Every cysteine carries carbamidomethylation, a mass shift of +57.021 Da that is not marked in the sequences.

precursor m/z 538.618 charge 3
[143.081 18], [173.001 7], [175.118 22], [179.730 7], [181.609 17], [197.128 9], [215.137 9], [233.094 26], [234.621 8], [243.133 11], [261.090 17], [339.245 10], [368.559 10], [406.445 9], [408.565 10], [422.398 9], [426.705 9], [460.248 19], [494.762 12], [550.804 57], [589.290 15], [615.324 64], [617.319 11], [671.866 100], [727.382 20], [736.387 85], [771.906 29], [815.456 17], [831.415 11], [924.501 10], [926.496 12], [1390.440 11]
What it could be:
1. AAELELRLEEGLN[Deamidated]R (prob. 0.95)
Mods: deamidation on N13
Formula: C68H116N20O25
Calculated monoisotopic mass: 1612.8420 Da
Matched intensity: 68%
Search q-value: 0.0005
Observed mass: 1612.832 Da
Order taken from the database: L6-R7, L8-E9, G11-N13
Fragment ions:
ion	m/z
y1	175.118
y4	460.248
y5	589.290
y7	831.415
y9++	550.804
y10++	615.324
y11++	671.866
y12++	736.387
y13++	771.906
b2	143.081
y12-H2O++	727.382
internal EL-CO	215.137
internal EL	243.133

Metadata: Digested with trypsin. Fragmentation was carried out by HCD, with Orbitrap Fusion Lumos as the instrument.